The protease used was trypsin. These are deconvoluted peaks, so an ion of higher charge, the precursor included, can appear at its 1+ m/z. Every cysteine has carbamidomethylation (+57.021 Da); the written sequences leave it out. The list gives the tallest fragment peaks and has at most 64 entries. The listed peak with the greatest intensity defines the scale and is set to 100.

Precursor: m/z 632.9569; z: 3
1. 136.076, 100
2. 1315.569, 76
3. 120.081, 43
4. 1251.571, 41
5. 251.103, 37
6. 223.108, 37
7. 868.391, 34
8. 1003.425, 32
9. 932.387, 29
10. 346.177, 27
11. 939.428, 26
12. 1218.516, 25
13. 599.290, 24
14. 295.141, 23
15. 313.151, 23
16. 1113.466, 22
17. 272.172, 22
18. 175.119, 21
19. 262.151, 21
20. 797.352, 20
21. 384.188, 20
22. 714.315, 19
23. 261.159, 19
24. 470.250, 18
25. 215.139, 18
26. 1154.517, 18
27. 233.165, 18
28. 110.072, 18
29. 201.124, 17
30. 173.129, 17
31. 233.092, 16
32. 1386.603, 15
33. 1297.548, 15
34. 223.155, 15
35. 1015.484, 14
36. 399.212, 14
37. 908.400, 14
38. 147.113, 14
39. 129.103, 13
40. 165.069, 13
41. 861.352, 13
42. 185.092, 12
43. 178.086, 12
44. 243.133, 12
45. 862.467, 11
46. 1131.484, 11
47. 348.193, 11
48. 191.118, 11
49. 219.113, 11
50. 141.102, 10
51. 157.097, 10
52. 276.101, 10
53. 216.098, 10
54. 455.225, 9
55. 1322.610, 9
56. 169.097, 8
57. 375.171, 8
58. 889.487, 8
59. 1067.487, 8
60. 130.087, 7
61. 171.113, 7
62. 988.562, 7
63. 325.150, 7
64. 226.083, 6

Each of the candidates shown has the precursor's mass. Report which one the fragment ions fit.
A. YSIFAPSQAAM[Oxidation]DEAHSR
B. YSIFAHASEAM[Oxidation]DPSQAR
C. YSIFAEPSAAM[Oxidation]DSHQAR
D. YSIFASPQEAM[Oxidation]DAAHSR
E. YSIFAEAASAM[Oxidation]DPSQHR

Pick A, YSIFAPSQAAM[Oxidation]DEAHSR. Matched b and y ions per candidate: 14 for A, 4 for B, 4 for C, 9 for D and 4 for E.

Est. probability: 0.99
Fragment annotation:
mz,ion
175.119,y1
262.151,y2
399.212,y3
470.250,y4
599.290,y5
714.315,y6
861.352,y7
932.387,y8
1003.425,y9
1131.484,y10
1218.516,y11
1315.569,y12
1386.603,y13
251.103,b2
797.352,y7-CH4SO
868.391,y8-CH4SO
939.428,y9-CH4SO
1067.487,y10-CH4SO
1113.466,y10-H2O
1154.517,y11-CH4SO
1251.571,y12-CH4SO
1297.548,y12-H2O
1322.610,y13-CH4SO
233.092,b2-H2O
346.177,b3-H2O
223.108,a2
141.102,internal AP-CO
157.097,internal PS-CO
169.097,internal AP
173.129,internal SI-CO
185.092,internal PS
191.118,internal FA-CO
201.124,internal SI
216.098,internal SQ
219.113,internal FA
233.165,internal IF-CO
261.159,internal IF
295.141,internal PSQ-H2O
313.151,internal PSQ
348.193,internal SIF
384.188,internal APSQ
455.225,internal PSQAA
110.072,immonium H
120.081,immonium F
136.076,immonium Y